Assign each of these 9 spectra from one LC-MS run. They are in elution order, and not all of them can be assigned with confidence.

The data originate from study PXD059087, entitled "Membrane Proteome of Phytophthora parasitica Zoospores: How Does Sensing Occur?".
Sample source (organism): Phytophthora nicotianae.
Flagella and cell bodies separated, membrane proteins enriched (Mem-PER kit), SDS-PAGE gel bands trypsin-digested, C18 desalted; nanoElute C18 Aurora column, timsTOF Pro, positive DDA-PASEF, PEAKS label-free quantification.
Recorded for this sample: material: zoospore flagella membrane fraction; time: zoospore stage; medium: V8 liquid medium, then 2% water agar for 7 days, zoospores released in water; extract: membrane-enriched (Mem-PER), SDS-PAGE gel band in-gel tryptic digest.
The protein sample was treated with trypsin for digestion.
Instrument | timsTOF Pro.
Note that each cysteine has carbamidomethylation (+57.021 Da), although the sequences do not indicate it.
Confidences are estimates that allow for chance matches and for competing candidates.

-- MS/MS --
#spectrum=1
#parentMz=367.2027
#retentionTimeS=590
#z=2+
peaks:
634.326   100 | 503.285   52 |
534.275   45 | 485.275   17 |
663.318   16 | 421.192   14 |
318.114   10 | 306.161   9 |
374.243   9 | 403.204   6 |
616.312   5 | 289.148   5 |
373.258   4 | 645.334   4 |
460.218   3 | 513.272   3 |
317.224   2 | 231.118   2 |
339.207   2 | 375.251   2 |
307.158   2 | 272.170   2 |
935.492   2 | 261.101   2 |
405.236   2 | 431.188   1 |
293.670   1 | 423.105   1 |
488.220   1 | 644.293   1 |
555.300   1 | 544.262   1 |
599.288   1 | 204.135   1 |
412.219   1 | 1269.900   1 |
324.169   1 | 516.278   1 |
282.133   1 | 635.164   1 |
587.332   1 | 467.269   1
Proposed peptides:
#1 VMEGLGK	95%
Explained intensity: 59%
Order not shown by the fragments: G6-K7
What each peak is: 204.135 y2, 317.224 y3, 374.243 y4, 503.285 y5, 634.326 y6, 231.118 b2, 485.275 y5-H2O, 616.312 y6-H2O, 318.114 internal-MEG

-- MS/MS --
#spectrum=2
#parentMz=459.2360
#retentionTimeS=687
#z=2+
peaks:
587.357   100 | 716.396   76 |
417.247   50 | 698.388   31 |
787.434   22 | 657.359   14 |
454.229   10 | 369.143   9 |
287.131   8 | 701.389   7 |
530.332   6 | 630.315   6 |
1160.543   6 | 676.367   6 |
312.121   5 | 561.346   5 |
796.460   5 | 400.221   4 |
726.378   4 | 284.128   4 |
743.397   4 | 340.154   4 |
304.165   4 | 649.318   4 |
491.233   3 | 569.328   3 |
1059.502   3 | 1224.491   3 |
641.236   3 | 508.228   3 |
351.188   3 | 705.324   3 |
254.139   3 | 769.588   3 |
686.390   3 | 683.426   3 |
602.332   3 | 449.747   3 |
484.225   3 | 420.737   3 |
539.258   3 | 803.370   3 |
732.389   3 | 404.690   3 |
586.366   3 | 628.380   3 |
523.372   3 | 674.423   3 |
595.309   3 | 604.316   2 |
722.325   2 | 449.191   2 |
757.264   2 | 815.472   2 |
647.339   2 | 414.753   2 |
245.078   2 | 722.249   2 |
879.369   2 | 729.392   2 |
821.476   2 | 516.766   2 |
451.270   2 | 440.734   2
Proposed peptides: not identified

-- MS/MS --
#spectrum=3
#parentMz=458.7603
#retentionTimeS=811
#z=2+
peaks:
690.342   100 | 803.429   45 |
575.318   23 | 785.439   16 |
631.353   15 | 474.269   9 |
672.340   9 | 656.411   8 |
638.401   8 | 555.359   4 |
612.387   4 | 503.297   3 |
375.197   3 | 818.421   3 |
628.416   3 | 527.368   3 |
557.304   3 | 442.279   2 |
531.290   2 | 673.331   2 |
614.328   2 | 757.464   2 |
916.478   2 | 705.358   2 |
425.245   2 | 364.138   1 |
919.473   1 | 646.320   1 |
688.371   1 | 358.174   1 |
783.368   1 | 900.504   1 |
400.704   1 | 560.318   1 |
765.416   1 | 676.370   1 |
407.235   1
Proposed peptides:
#1 IIDTGIER	90%
Explained intensity: 66%
Order not shown by the fragments: G5-R8
What each peak is: 474.269 y4, 575.318 y5, 690.342 y6, 803.429 y7, 557.304 y5-H2O, 672.340 y6-H2O, 425.245 b4-H2O

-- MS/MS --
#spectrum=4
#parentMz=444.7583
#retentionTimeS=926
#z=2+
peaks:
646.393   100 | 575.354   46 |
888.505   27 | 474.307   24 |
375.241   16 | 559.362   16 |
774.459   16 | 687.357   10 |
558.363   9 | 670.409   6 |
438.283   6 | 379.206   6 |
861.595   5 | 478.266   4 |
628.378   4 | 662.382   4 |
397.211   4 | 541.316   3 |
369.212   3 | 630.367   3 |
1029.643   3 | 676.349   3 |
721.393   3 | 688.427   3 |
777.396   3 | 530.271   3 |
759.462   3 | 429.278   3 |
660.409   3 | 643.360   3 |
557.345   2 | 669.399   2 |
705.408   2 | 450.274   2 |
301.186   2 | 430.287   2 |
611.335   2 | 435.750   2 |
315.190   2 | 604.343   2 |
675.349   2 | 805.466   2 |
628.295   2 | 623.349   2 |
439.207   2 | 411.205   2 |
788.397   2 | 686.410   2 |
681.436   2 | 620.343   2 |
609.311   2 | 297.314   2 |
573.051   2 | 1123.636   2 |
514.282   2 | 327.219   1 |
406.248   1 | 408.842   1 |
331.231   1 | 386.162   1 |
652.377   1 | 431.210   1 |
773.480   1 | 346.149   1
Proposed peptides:
#1 EIATVISR	80%
What each peak is: 375.241 y3, 474.307 y4, 575.354 y5, 646.393 y6, 759.462 y7, 514.282 b5, 557.345 y5-H2O, 628.378 y6-H2O, 315.190 y6-NH3(2+), 397.211 b4-H2O, 435.750 precursor-H2O(2+)

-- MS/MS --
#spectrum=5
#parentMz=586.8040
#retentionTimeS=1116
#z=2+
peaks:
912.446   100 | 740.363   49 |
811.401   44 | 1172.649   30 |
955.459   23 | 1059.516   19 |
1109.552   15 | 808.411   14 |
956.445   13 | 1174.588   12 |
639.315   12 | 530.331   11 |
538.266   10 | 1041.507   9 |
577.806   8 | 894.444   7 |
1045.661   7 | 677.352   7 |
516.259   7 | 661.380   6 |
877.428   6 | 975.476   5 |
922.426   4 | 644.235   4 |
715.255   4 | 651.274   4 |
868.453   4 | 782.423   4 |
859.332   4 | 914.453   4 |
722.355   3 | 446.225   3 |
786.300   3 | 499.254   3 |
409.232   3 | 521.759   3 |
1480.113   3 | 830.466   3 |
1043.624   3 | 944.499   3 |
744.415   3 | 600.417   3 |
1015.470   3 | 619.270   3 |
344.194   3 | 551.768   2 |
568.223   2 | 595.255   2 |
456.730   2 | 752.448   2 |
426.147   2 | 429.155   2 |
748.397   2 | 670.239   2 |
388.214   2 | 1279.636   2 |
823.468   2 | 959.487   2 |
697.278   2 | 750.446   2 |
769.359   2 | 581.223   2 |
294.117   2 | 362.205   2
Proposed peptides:
#1 LFTATTEYAR	99%
Explained intensity: 50%
Order not shown by the fragments: E7-R10
What each peak is: 538.266 y4, 639.315 y5, 740.363 y6, 811.401 y7, 912.446 y8, 456.730 y8(2+), 1059.516 y9, 722.355 y6-H2O, 894.444 y8-H2O, 1041.507 y9-H2O, 577.806 precursor-H2O(2+)

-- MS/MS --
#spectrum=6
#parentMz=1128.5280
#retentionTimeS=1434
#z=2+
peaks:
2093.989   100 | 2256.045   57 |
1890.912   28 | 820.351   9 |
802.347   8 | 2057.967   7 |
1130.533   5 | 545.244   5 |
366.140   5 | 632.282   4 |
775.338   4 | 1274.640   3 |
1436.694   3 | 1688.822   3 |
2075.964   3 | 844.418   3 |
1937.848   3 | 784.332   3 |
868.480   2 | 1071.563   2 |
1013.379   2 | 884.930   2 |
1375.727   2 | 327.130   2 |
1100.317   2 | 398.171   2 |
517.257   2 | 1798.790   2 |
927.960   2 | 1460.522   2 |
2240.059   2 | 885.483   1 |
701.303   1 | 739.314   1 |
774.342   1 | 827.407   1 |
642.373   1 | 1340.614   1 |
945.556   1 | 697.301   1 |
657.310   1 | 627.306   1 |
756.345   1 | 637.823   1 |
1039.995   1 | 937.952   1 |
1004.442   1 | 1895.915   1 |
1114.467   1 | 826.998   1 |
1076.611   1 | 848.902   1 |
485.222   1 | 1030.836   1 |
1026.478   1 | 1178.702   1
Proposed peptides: none found

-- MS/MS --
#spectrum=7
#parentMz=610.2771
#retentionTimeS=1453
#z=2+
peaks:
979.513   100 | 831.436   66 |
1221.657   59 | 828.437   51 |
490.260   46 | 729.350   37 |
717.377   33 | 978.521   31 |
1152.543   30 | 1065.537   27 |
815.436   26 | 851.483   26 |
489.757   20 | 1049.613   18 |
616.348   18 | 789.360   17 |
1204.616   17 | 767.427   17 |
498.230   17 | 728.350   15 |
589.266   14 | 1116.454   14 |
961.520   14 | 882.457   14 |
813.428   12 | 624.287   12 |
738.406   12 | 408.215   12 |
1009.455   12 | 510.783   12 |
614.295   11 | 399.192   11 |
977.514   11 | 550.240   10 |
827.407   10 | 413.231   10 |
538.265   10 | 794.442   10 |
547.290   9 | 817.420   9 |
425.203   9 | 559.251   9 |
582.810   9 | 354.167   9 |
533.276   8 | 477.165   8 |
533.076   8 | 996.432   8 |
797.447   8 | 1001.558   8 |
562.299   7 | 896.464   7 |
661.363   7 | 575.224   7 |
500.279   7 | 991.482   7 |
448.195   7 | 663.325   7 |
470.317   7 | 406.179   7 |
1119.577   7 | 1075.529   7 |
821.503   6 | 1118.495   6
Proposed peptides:
#1 DNYVNFYER	50%
What each peak is: 614.295 y4, 728.350 y5, 827.407 y6

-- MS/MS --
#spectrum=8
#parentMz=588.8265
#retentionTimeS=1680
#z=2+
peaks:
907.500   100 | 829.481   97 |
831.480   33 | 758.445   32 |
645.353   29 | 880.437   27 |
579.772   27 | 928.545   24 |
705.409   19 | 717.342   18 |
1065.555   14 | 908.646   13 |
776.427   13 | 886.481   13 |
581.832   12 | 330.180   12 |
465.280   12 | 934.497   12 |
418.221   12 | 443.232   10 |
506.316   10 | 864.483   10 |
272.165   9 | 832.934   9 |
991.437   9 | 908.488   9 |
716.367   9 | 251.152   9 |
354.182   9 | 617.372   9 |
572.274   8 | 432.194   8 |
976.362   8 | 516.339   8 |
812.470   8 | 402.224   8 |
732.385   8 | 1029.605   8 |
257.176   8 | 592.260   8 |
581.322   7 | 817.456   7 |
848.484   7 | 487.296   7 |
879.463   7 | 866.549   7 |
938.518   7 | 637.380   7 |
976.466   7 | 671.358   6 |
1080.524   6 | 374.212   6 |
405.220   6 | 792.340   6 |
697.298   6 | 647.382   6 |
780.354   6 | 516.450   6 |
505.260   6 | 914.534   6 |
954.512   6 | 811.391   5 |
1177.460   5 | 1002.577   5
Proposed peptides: no confident match

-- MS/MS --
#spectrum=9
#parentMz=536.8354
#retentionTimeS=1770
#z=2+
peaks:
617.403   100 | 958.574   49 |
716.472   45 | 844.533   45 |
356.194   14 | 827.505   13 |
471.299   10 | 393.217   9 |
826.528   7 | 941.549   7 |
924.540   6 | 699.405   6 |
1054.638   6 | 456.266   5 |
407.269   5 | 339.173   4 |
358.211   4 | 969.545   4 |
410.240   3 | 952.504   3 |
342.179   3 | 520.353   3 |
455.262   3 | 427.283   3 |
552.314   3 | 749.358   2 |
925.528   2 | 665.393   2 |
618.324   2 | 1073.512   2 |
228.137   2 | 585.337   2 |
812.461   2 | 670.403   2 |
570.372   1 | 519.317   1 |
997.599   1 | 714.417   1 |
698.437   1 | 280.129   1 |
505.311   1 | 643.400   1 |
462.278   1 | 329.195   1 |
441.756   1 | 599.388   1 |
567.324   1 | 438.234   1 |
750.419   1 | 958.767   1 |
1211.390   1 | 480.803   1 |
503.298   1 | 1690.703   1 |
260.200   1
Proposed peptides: none found
Part of the spectrum fits: INQVPIFIK, charge 2, m/z 536.34; its peaks: 356.194 b3, 455.262 b4, 520.353 y4, 552.314 b5, 617.403 y5, 716.472 y6, 812.461 b7, 844.533 y7, 958.574 y8